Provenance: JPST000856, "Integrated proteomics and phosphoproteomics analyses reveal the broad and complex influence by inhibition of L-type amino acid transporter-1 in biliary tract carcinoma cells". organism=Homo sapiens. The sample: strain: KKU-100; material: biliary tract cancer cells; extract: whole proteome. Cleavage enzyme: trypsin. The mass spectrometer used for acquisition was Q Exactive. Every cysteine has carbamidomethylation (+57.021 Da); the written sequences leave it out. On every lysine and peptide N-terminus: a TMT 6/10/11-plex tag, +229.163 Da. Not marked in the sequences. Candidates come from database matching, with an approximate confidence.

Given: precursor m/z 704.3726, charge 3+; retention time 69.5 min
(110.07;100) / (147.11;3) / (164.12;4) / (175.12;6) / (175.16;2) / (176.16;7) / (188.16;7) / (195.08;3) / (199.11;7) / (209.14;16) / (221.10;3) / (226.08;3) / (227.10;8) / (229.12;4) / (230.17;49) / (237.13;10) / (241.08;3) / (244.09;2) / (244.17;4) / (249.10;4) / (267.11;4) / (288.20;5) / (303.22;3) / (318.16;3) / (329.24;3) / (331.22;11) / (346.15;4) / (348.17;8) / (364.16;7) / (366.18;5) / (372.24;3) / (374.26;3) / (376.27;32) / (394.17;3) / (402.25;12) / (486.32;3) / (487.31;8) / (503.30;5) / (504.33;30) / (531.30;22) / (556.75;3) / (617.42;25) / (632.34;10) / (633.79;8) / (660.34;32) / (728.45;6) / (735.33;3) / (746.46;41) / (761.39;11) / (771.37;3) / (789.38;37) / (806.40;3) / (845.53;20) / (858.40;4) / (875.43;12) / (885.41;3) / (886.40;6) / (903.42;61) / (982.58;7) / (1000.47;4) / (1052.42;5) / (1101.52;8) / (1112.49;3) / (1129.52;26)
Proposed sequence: TAEEENPEHVEIQK
Estimated confidence: 99%
Close rivals: -
Chemical formula: C85[13C]8H149N21[15N]2O32
Mass error: +0.6 ppm
Bonds covered: 13 of 13
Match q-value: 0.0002
Organism: Homo sapiens
Measured neutral mass: 2110.096 Da
Order taken from the database: none
Ions assigned: [(110.07, "imm H"), (903.42, "b6+"), (230.17, "whole tag"), (746.46, "y4+"), (789.38, "b5+"), (660.34, "b4+"), (376.27, "y1+"), (504.33, "y2+"), (1129.52, "b8+"), (617.42, "y3+"), (531.30, "b3+"), (845.53, "y5+"), (209.14, "int HV-CO"), (402.25, "b2+"), (875.43, "a6+"), (761.39, "a5+"), (331.22, "b1+"), (237.13, "int HV"), (632.34, "a4+"), (633.79, "b9++"), (1101.52, "a8+"), (348.17, "int EHV-H2O"), (487.31, "y2-NH3+"), (227.10, "int PE"), (982.58, "y6+"), (199.11, "int PE-CO"), (364.16, "int PEH"), (728.45, "y4-H2O+"), (886.40, "b6-NH3+"), (366.18, "int EHV"), (503.30, "a3+"), (346.15, "int PEH-H2O"), (1000.47, "b7+"), (267.11, "int EH"), (249.10, "int EH-H2O"), (229.12, "int VE"), (1112.49, "b8-NH3+"), (226.08, "int EN-H2O"), (303.22, "a1+"), (486.32, "y2-H2O+"), (771.37, "b5-H2O+"), (374.26, "a2+"), (885.41, "b6-H2O+"), (244.09, "int EN")]